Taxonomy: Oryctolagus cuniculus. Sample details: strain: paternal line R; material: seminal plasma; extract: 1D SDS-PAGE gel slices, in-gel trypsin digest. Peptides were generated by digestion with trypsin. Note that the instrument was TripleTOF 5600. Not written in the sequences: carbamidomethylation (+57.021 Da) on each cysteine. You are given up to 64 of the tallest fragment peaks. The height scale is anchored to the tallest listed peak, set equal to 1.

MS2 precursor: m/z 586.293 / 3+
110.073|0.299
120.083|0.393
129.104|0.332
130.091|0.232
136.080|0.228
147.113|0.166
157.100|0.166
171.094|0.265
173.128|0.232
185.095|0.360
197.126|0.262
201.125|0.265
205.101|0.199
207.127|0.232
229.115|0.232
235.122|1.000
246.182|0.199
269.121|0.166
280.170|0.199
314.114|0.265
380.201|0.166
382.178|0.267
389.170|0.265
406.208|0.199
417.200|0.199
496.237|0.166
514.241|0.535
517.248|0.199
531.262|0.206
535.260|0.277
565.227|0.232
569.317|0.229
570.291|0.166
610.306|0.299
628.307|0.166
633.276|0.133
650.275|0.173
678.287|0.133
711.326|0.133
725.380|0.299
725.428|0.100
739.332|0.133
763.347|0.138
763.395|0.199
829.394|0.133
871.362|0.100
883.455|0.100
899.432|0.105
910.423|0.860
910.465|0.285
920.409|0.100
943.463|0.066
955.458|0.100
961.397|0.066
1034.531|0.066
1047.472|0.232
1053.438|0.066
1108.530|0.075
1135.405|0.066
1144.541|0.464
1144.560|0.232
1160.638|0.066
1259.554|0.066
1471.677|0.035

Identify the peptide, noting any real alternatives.
VPSITDPHFIDECVK
Confidence in the match: secure, 99%

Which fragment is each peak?
110.07 Imm-H | 120.08 Imm-F | 147.11 y(1) | 197.13 b(2) | 246.18 y(2) | 382.18 y(6)(2+) | 406.21 y(3) | 517.25 y(4)-H2O | 535.26 y(4) | 650.28 y(5) | 739.33 internal PHFIDE | 763.35 y(6) | 829.39 y(14)(2+) | 910.42 y(7) | 1047.47 y(8) | 1144.54 y(9) | 1259.55 y(10)

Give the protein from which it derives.
SCP domain-containing protein (A0A5F9CAZ9), residues 25 to 39; it is shared, with other genes numbering 2.

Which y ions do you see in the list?
y1, y2, y3, y4, y5, y6, y7, y8, y9, y10 and y14.

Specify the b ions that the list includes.
b2.